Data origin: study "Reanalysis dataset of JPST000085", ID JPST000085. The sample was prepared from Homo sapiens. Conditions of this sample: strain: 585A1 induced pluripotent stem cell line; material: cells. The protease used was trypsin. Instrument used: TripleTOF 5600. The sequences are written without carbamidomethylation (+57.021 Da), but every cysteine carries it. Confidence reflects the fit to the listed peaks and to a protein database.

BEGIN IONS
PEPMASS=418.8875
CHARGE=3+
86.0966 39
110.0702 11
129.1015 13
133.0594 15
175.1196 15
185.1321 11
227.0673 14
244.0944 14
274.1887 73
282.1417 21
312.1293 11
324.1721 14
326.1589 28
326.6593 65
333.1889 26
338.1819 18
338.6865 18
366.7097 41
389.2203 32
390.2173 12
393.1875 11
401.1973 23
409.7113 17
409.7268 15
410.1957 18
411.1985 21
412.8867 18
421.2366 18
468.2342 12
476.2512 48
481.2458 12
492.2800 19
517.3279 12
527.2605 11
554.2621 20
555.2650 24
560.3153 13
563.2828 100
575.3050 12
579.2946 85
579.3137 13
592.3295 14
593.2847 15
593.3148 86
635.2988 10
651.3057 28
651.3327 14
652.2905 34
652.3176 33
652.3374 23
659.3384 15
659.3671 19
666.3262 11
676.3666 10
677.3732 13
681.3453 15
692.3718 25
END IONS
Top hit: VSHSPALSSDVR (99%)
PTMs: none
Molecular formula: C52H87N17O19
Theoretical neutral mass: 1253.6364 Da
Explained intensity: 41%
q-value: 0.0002
Source protein: AT-rich interactive domain-containing protein 2 (ARID2, Q68CP9)
Location: 1493-1504
Organism: Homo sapiens
Neutral mass: 1253.641 Da
Ions assigned: [(86.10, "imm L/I"), (110.07, "imm H"), (175.12, "y1"), (274.19, "y2"), (282.14, "y5++"), (312.13, "int SHS"), (324.17, "b3"), (338.69, "y6++"), (389.22, "y3"), (393.19, "b4-H2O"), (411.20, "b4"), (412.89, "prec-H2O+++"), (476.25, "y4"), (563.28, "y5"), (579.29, "b6"), (659.34, "y6-NH3"), (676.37, "y6"), (692.37, "b7")]